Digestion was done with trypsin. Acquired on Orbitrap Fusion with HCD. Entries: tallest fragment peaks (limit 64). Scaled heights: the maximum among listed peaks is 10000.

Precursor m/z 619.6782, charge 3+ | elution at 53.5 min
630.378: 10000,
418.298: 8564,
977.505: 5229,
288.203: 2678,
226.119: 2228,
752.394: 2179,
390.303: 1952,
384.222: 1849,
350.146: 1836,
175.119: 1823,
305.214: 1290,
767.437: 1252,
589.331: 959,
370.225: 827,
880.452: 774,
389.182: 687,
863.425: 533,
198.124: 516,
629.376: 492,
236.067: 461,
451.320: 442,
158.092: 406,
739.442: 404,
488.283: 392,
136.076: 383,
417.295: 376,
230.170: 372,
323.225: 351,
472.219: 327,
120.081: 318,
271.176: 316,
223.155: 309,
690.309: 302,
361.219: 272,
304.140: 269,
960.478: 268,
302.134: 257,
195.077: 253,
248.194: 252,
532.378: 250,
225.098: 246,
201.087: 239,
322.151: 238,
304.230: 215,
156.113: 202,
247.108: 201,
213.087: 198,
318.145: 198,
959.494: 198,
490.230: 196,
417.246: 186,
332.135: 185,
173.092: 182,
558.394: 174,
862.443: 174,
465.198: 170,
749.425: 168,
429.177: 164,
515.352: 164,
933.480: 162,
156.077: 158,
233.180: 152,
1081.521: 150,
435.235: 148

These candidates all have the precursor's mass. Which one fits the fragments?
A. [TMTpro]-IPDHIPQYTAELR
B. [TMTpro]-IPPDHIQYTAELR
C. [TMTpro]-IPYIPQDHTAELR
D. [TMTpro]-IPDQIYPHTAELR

A fits best.

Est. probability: 0.99
Annotation: y1 = 175.119; y2 = 288.203; y3 = 417.246; y4 = 488.283; y5 = 589.331; y6 = 752.394; y7 = 880.452; y8 = 977.505; b1 = 418.298; b2 = 515.352; b3 = 630.378; b4 = 767.437; b4++ = 384.222; y1-NH3 = 158.092; y2-NH3 = 271.176; y7-H2O = 862.443; y7-NH3 = 863.425; y8-H2O = 959.494; y8-NH3 = 960.478; b4-H2O = 749.425; a1 = 390.303; a4 = 739.442; int. TA = 173.092; int. PQ-CO = 198.124; int. AE = 201.087; int. PD = 213.087; int. PQ = 226.119; int. TAE = 302.134; int. PDH = 350.146; int. PQY = 389.182; int. YTAE = 465.198; int. PQYT = 490.230; int. PQYTAE = 690.309; imm. Y = 136.076; whole tag = 305.214